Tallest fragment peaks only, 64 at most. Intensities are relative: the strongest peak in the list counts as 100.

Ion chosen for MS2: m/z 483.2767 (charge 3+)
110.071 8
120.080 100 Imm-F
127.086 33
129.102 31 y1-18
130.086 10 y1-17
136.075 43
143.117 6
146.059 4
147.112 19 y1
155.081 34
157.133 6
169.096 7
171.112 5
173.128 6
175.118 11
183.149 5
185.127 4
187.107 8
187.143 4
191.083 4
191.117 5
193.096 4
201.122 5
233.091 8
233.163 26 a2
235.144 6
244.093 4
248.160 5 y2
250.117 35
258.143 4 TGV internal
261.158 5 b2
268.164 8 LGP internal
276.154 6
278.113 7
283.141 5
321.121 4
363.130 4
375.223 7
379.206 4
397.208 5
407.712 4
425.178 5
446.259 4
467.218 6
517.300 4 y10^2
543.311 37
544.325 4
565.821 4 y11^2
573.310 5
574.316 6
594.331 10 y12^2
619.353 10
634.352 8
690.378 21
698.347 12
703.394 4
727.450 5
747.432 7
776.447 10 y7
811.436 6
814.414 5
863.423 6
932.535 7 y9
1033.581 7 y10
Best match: FLGPTGVGKTELTK
Estimated confidence: 98%
Other contenders: none
Calculated monoisotopic mass: 1446.8082 Da; Error: +0.0 ppm; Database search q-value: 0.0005; Neutral mass: 1446.808 Da; Cleavage: one end was not made by the enzyme; Residues whose order the peaks leave open: F1-L2, G6-V7, G8-L12

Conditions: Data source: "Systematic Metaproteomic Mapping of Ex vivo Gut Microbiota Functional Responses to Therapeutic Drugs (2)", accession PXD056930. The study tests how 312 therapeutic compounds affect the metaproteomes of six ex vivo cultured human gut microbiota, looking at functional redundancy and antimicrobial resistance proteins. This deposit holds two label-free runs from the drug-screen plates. Sample details: organism: human gut metagenome; material: feces (ex vivo cultured gut microbiota). Proteins were cut into peptides with trypsin. Instrument: Orbitrap Exploris 480, HCD.